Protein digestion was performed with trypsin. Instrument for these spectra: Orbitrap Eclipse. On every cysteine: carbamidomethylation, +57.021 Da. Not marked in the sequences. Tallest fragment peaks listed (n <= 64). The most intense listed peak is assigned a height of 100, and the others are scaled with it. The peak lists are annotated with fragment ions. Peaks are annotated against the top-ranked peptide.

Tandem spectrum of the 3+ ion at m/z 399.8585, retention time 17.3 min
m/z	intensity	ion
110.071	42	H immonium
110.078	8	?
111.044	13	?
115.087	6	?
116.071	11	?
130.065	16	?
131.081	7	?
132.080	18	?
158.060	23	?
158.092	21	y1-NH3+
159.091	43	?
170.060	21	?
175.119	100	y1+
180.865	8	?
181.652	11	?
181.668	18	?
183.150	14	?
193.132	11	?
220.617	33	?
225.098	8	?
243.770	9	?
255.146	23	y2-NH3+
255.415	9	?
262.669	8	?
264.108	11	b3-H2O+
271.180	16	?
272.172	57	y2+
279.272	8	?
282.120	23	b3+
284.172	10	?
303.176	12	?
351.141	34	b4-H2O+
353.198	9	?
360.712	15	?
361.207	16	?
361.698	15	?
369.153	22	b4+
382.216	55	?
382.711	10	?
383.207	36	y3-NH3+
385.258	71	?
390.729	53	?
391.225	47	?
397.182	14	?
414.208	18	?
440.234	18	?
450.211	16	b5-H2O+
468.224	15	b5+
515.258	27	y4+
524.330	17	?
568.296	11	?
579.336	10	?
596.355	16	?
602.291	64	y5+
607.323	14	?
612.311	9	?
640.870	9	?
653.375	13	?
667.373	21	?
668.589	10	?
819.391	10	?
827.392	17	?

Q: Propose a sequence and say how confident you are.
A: SGHSVQSDQPR
Confidence in the match: high, 99%

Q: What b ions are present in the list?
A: b3, b4 and b5.

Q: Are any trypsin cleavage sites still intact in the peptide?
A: None.

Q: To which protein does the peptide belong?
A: Esterase Rv0045c (Rv0045c, I6XU97), residues 275 to 285.